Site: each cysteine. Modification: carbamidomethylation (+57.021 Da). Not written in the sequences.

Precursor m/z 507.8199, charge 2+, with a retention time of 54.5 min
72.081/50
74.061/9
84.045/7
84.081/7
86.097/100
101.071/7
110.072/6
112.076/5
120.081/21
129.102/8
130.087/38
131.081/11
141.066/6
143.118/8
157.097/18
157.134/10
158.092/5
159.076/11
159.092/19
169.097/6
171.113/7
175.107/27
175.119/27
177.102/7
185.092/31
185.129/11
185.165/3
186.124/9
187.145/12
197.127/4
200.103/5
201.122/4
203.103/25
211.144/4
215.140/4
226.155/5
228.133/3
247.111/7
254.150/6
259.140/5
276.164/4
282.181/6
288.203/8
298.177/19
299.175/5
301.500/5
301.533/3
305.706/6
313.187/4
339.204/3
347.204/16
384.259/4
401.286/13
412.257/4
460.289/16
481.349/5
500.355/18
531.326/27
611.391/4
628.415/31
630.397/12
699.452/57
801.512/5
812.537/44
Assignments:
175.119 → y1
288.203 → y2
401.286 → y3
500.355 → y4
628.415 → y5
699.452 → y6
812.537 → y7
203.103 → b2
158.092 → y1-17
384.259 → y3-17
611.391 → y5-17
185.092 → b2-18
298.177 → b3-18
74.061 → a1
175.107 → a2
157.134 → int LA-28
185.129 → int LA
187.145 → int TL-28
197.127 → int TL-18
200.103 → int AQ
215.140 → int TL
228.133 → int QV
313.187 → int LAQ
412.257 → int LAQV
72.081 → imm V
84.045 → imm Q-17
86.097 → imm L/I
101.071 → imm Q
Proposed sequence: TTLAQVLLR
Confidence: 0.99
Competing matches: n/a
Formula: C45H83N13O13; Theoretical neutral mass: 1013.6233 Da; Mass error: +1.9 ppm; Share of listed intensity explained: 62%; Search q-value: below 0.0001; Species: Streptomyces peucetius; Observed mass: 1013.625 Da
Probably mixed in: SAWEGTGSLVALATR/3 at m/z 506.94, with b2 159.076, y3 347.204, y4 460.289, y5 531.326, y6 630.397

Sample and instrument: Sample organism: Streptomyces peucetius subsp. caesius. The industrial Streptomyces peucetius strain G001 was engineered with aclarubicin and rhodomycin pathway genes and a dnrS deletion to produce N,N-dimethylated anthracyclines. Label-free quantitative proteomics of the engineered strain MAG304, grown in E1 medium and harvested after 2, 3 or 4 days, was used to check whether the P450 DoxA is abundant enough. Proteolysis: trypsin. These are HCD spectra acquired on Q Exactive HF.